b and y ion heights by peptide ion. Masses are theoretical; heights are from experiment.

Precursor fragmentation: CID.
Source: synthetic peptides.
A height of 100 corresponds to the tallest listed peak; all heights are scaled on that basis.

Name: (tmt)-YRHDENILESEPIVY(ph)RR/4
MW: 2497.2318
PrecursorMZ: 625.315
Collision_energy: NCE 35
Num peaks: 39
331.220 1 y2
337.163 4 y4²⁺
343.700 1 b3²⁺
393.234 2 b1
393.705 3 y5²⁺
401.214 14 b4²⁺
424.230 2 b8³⁺
442.231 56 y6²⁺
465.735 3 b5²⁺
467.244 2 b9³⁺
496.254 1 b10³⁺
522.757 11 b6²⁺
523.599 2 y12³⁺
539.269 1 b11³⁺
549.335 2 b2
550.268 7 y8²⁺
566.613 2 y13³⁺
571.620 4 b12³⁺
574.250 17 y3
579.299 23 b7²⁺
609.314 5 b13³⁺
635.841 9 b8²⁺
650.642 2 y15³⁺
671.332 5 y10²⁺
673.318 30 y4
686.394 2 b3
700.362 39 b9²⁺
727.874 2 y11²⁺
743.878 17 b10²⁺
775.381 8 b16³⁺
784.895 2 y12²⁺
786.402 9 y5
801.421 4 b4
808.399 100 b11²⁺
849.417 3 y13²⁺
856.926 1 b12²⁺
883.455 17 y6
906.930 3 y14²⁺
913.468 11 b13²⁺

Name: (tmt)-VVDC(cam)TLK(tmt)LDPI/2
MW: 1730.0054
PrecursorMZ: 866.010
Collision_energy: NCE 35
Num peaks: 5
543.334 5 b3
637.881 3 b7²⁺
694.423 5 b8²⁺
751.936 100 b9²⁺
1188.686 3 y8

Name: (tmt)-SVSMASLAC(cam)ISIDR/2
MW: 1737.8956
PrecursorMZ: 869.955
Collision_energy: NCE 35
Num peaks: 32
290.146 3 y2
317.202 29 b1
403.230 15 y3
416.271 50 b2
417.711 26 y7²⁺
474.253 18 y8²⁺
490.262 41 y4
503.303 71 b3
517.769 9 y9²⁺
553.287 6 y10²⁺
603.346 53 y5
618.807 18 y11²⁺
634.343 71 b4
662.323 6 y12²⁺
705.380 100 b5
711.858 18 y13²⁺
763.377 85 y6
792.412 100 b6
834.414 91 y7
905.496 76 b7
947.498 32 y8
976.534 94 b8
1034.530 71 y9
1105.567 53 y10
1136.564 47 b9
1236.608 56 y11
1249.648 56 b10
1323.640 59 y12
1336.680 29 b11
1422.708 26 y13
1449.764 15 b12
1564.791 94 b13

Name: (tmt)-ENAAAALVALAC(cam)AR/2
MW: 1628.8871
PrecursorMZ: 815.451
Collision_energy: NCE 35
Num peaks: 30
246.156 2 y2
359.213 43 b1
380.710 4 y7²⁺
406.187 9 y3
437.252 9 y8²⁺
472.771 2 y9²⁺
473.256 64 b2
477.224 22 y4
543.808 3 y11²⁺
544.293 72 b3
590.308 19 y5
615.330 76 b4
636.348 2 y13²⁺
661.345 46 y6
686.367 74 b5
757.404 100 b6
760.413 48 y7
870.488 65 b7
873.497 39 y8
944.535 44 y9
969.557 44 b8
1015.572 46 y10
1040.594 32 b9
1086.609 39 y11
1153.678 13 b10
1157.646 21 y12
1224.715 8 b11
1271.689 18 y13
1384.746 6 b12
1455.783 7 b13

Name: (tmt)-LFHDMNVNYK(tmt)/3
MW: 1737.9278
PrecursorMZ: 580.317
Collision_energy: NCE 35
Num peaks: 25
314.194 5 b3²⁺
343.254 6 b1
371.708 60 b4²⁺
376.276 43 y1
433.750 2 y5²⁺
437.228 31 b5²⁺
490.323 9 b2
494.250 88 b6²⁺
499.271 6 y6²⁺
539.339 49 y2
543.784 88 b7²⁺
556.784 4 y7²⁺
600.805 57 b8²⁺
625.313 1 y8²⁺
627.382 9 b3
653.382 100 y3
682.337 22 b9²⁺
698.848 2 y9²⁺
742.409 11 b4
752.450 19 y4
866.493 15 y5
873.449 7 b5
987.492 2 b6
997.534 2 y6
1086.560 1 b7

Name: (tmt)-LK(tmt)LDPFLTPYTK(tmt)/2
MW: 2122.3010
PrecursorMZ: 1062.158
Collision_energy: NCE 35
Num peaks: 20
376.276 3 y1
477.323 4 y2
586.876 2 b6²⁺
693.942 1 b8²⁺
700.512 9 b2
737.440 39 y4
813.596 7 b3
838.487 10 y5
891.034 4 y11²⁺
928.623 100 b4
951.571 4 y6
1172.744 3 b6
1195.692 69 y8
1285.828 8 b7
1310.719 5 y9
1386.876 11 b8
1423.803 3 y10
1646.992 2 b10
1748.040 2 b11
1781.061 1 y11

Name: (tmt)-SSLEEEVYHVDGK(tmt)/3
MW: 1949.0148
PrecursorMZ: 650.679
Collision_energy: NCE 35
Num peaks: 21
317.202 1 b1
376.276 5 y1
392.729 27 y5²⁺
404.234 2 b2
433.297 100 y2
474.261 7 y6²⁺
517.318 8 b3
523.795 8 y7²⁺
548.324 94 y3
588.317 6 y8²⁺
652.838 10 y9²⁺
701.856 44 b10²⁺
759.370 31 b11²⁺
775.404 13 b5
784.451 24 y5
787.880 2 b12²⁺
817.417 2 y12²⁺
904.446 35 b6
947.515 8 y6
1003.515 39 b7
1166.578 47 b8

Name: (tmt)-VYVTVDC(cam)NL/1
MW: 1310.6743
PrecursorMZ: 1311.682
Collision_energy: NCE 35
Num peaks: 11
492.302 18 b2
521.202 2 y4
591.370 30 b3
692.418 23 b4
721.319 2 y6
791.486 33 b5
820.387 2 y7
906.513 100 b6
983.450 8 y8
1066.544 23 b7
1180.587 34 b8

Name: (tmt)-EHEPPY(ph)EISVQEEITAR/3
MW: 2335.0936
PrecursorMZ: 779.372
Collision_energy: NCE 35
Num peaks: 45
230.648 5 y4²⁺
248.639 4 b2²⁺
313.161 2 b3²⁺
347.204 3 y3
359.213 4 b1
359.690 2 y6²⁺
361.687 6 b4²⁺
410.214 2 b5²⁺
423.719 1 y7²⁺
460.288 7 y4
473.254 6 y8²⁺
496.272 6 b2
516.770 3 y9²⁺
531.728 8 b6²⁺
573.312 5 y10²⁺
589.330 10 y5
596.250 40 b7²⁺
625.314 27 b3
637.833 2 y11²⁺
652.792 36 b8²⁺
696.308 9 b9²⁺
718.373 20 y6
722.367 9 b4
745.842 11 b10²⁺
759.348 100 y12²⁺
807.874 4 y13²⁺
809.871 16 b11²⁺
819.420 2 b5
846.432 26 y7
856.401 45 y14²⁺
874.393 11 b12²⁺
920.922 2 y15²⁺
938.914 10 b13²⁺
945.500 12 y8
989.451 5 y16²⁺
995.456 13 b14²⁺
1032.532 27 y9
1045.980 5 b15²⁺
1062.449 2 b6
1081.498 14 b16²⁺
1145.616 5 y10
1191.492 2 b7
1274.659 2 y11
1304.576 2 b8
1490.677 1 b10

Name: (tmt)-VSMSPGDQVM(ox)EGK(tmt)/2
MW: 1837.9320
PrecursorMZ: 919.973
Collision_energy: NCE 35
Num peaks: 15
329.239 15 b1
416.271 15 b2
433.297 31 y2
547.311 31 b3
562.340 8 y3
634.343 54 b4
709.375 8 y4
903.444 100 b7
936.502 38 y6
1031.503 8 b8
1130.571 15 b9
1205.603 38 y9
1292.635 15 y10
1406.649 15 b11
1510.708 15 y12